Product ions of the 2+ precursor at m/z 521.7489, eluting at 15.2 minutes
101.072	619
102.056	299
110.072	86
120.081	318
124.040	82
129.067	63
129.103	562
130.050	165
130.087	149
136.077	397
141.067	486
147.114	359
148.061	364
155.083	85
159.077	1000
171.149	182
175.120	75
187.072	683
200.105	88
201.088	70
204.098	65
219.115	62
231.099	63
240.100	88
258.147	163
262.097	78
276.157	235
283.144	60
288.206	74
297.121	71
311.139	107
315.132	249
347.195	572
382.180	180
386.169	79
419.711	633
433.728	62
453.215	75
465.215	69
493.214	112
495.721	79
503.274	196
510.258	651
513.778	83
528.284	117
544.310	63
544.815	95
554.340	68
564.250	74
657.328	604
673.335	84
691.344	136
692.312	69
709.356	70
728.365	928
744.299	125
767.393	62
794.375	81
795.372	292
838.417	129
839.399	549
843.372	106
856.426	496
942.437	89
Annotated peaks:
ion	m/z
Q immonium	101.072
E immonium	102.056
F immonium	120.081
y1-H2O	129.103
y1-NH3	130.087
Y immonium	136.077
y1	147.114
a2	159.077
b2	187.072
internal QA	200.105
internal AE	201.088
internal AF	219.115
y2-H2O	258.147
y2	276.157
internal FY-CO	283.144
b3-H2O	297.121
internal FY	311.139
b3	315.132
y3	347.195
internal AFY	382.180
b4	386.169
y7-H2O²⁺	419.711
internal AFYA	453.215
y4	510.258
y5	657.328
y6	728.365
y7-H2O	838.417
y7-NH3	839.399
y7	856.426
Best match: GEQAFYAEK
Probability: 0.99
Competing matches: none found
Modifications: none | Calculated monoisotopic mass: 1041.4767 Da | Intensity explained: 72% | Precursor neutral mass: 1041.483 Da | Peptide ends: one end was not made by the enzyme | Residues the ladder does not order: G1-E2

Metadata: Sample source (organism): Desulfofundulus sp. TPOSR. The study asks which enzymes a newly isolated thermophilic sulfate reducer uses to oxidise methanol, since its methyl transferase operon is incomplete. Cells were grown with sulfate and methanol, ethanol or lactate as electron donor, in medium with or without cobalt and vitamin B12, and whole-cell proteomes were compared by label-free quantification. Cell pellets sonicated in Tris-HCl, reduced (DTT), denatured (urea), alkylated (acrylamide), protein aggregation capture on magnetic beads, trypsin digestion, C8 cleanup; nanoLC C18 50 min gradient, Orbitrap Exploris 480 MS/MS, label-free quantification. Sample details: strain: TPOSR (DSM 110707); genome: GCF_011393055.1; material: cells; treatment: methanol (20 mM) as electron donor; time: mid-exponential phase. For digestion, trypsin was used. The mass spectrometer used was Orbitrap Exploris 480, with HCD as the fragmentation method.